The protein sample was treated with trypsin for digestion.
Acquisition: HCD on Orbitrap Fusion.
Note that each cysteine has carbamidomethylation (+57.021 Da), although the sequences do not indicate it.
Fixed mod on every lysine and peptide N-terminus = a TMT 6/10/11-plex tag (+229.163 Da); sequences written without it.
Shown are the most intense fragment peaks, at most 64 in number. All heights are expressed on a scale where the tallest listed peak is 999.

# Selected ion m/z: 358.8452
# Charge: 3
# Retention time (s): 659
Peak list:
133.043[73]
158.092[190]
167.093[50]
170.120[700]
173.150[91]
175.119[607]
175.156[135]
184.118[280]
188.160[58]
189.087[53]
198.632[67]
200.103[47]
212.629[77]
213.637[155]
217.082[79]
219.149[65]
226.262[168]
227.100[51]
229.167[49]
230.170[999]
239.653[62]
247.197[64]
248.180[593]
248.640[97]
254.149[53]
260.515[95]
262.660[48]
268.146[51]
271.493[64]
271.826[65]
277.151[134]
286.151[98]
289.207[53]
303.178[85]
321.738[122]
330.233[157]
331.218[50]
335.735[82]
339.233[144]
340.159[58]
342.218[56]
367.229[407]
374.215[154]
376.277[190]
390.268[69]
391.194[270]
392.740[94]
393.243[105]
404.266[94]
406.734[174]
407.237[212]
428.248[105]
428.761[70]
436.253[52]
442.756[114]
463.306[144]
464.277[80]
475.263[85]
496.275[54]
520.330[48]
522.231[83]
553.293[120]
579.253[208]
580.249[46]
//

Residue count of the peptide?
7 residues in total.

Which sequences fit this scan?
HEGMSER
Probability correct: 0.98

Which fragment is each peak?
y1-17 at 158.09, y1 at 175.12, b1(2+) at 184.12, cleaved tag at 230.17, b2(2+) at 248.64, b3-18(2+) at 268.15, b3(2+) at 277.15, y2-18 at 286.15, a1 at 339.23, b1 at 367.23, y3 at 391.19, b2 at 496.28, y4 at 522.23, b3 at 553.29, y5 at 579.25

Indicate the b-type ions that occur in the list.
b1, b2 and b3.